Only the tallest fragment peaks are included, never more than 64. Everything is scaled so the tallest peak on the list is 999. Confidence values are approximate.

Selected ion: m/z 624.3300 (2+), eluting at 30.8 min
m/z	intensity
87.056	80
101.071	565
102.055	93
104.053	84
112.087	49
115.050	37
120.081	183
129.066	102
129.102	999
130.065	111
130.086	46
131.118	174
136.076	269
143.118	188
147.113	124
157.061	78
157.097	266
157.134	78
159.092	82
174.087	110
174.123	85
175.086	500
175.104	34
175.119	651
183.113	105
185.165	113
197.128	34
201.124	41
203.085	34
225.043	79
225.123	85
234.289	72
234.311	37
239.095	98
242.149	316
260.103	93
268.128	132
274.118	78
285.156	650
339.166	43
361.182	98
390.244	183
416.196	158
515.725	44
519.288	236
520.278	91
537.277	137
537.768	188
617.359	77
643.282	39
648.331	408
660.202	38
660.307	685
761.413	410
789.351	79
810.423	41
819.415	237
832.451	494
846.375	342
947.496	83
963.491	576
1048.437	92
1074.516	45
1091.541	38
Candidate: [Carbamyl]-LQMAIEESKR (prob. 90%)
Molecular formula: C51H90N16O18S; Calculated mass: 1246.6340 Da; Precursor error: +9.2 ppm; Matched intensity: 53%; Bonds covered: 8 of 9; Protein match: Epsin-1 (EPN1, Q9Y6I3); Observed mass: 1246.645 Da; Residues the ladder does not order: S8-K9
Peaks accounted for:
101.071  immonium Q
102.055  immonium E
104.053  immonium M
112.087  immonium R-NH3
129.102  a(1)
157.097  b(1)
175.119  y(1)
203.085  internal-MA
268.128  b(2)-NH3
285.156  b(2)
390.244  y(3)
416.196  b(3)
519.288  y(4)
537.768  y(9)-NH3 2+
648.331  y(5)
761.413  y(6)
832.451  y(7)
963.491  y(8)
1074.516  y(9)-NH3
1091.541  y(9)

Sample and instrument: Derived from Homo sapiens. The proteins had been digested by trypsin. These are HCD spectra.